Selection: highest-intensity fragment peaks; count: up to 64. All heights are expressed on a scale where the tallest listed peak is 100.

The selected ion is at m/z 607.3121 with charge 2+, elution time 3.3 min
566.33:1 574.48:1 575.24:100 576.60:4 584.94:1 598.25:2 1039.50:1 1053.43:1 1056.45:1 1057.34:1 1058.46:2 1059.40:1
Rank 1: [iTRAQ8plex]-ATGQM[Oxidation]TER - 60%
Precursor neutral mass: 1212.610 Da
Assignments: none

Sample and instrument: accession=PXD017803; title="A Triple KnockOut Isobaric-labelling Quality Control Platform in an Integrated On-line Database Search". Sample species: Saccharomyces cerevisiae. Peptides were generated by digestion with trypsin. Peptides were fragmented with CID. Fragment masses are of low resolution, good to about 0.5 m/z.